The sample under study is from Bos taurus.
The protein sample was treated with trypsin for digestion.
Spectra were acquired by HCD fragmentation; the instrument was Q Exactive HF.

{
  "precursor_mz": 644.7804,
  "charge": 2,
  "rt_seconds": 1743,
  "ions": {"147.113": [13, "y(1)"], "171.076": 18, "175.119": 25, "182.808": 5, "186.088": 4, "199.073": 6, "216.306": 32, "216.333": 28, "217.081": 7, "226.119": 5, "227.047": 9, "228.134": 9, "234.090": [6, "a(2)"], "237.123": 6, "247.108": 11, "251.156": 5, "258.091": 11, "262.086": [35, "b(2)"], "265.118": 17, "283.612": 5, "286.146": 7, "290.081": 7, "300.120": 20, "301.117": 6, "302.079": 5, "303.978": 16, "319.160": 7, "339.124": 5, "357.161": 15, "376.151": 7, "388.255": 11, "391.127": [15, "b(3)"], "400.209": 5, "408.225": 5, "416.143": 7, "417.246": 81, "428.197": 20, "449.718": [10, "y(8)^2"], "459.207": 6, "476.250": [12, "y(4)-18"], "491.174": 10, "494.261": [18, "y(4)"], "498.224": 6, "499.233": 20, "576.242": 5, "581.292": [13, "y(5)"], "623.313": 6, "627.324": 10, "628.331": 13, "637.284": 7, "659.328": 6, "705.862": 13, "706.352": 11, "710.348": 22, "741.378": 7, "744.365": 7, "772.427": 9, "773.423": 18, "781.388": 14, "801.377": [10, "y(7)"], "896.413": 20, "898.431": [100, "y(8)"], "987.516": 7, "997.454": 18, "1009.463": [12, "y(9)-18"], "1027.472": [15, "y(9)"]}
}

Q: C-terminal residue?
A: K, that is, lysine.

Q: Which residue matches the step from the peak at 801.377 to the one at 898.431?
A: The gap amounts to 97.054; the matching residue is proline (P) at residue mass 97.053.

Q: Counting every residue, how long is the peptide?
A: 11 residues long.

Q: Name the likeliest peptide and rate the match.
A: TC(+57.02)EPGYSPSYK - confident